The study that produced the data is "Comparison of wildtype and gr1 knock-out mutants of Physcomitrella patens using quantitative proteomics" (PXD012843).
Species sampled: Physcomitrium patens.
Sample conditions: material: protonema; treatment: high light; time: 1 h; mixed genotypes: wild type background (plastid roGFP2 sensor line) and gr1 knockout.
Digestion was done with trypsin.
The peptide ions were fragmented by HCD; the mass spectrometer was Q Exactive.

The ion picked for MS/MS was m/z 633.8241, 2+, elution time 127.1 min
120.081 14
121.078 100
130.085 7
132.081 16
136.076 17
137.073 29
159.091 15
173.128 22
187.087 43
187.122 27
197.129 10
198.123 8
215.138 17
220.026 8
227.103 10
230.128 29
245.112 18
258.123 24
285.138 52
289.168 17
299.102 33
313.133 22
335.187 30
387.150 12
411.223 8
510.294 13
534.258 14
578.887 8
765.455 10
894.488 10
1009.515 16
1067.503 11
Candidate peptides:
1) AWDEAAIVYTK [0.99]
Mods: none; Intensity explained: 24%; From protein: Alpha-soluble NSF attachment protein (LOC112276810, A9TAV9); Protein positions: 51-61; Taxon: Physcomitrium patens; Neutral mass: 1265.634 Da; Residues whose order the peaks leave open: A1-W2, A5-I7, Y9-K11
Assigned peaks:
* 230.128 = a2+
* 258.123 = b2+
* 136.076 = immonium Y
* 1009.515 = y9+
* 159.091 = immonium W
* 510.294 = y4+
* 387.150 = internal DEAA
* 765.455 = y7+
* 894.488 = y8+
* 411.223 = y3+
* 130.085 = y1-NH3+